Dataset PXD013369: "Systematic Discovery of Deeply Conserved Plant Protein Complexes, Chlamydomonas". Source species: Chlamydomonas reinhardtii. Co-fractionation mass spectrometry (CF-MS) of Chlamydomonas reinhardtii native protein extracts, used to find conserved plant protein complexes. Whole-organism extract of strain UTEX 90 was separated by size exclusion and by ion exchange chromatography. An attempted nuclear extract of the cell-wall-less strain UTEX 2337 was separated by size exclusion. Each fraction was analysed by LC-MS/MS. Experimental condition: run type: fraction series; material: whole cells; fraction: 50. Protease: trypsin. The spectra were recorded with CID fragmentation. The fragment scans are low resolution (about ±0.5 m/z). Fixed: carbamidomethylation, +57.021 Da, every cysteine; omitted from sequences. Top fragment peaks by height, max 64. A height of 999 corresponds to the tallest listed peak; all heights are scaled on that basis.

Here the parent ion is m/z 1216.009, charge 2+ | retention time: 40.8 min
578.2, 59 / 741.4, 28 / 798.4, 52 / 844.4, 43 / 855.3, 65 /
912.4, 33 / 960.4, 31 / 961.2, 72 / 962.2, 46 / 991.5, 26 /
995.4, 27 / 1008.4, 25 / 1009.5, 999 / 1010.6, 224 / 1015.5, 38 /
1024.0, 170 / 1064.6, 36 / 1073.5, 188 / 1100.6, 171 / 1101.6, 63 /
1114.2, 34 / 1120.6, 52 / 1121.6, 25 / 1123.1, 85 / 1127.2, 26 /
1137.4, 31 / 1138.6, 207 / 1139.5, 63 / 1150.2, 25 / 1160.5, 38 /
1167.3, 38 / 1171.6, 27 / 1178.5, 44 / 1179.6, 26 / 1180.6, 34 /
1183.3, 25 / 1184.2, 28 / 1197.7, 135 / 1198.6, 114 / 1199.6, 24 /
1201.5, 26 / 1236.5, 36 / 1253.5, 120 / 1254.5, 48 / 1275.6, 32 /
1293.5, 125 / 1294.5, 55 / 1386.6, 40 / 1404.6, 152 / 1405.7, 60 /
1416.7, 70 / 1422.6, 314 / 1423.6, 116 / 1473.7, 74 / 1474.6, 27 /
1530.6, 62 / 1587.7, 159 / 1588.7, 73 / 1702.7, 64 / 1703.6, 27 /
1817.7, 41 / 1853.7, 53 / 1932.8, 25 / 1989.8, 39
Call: VSVVGGDDDGGGYDEPGGGYGSMQR (confident, 99%)
Molecular formula: C99H147N29O41S; Monoisotopic mass: 2430.0030 Da; Bond coverage: 19 of 24; Species: Chlamydomonas reinhardtii; Precursor neutral mass: 2430.003 Da; Residues the ladder does not order: V1-S2, G21-R25
Annotated peaks:
ion	m/z
y5	578.2
y6	741.4
y7	798.4
b9	844.4
y8	855.3
y9	912.4
y10-H2O	991.5
y20++	995.4
y10	1009.5
y10 M+1	1010.6
b12	1015.5
y21++	1024.0
y22++	1073.5
y11-H2O	1120.6
y23++	1123.1
y11	1138.6
y11 M+1	1139.5
b13-H2O	1160.5
b13	1178.5
b13 M+1	1179.6
y12-NH3	1236.5
y12	1253.5
y12 M+1	1254.5
b14-H2O	1275.6
b14	1293.5
b14 M+1	1294.5
b15-H2O	1404.6
b15-H2O M+1	1405.7
y13	1416.7
b15	1422.6
b15 M+1	1423.6
y14	1473.7
y14 M+1	1474.6
y15	1530.6
y16	1587.7
y16 M+1	1588.7
y17	1702.7
y17 M+1	1703.6
y18	1817.7
b20	1853.7
y19	1932.8
y20	1989.8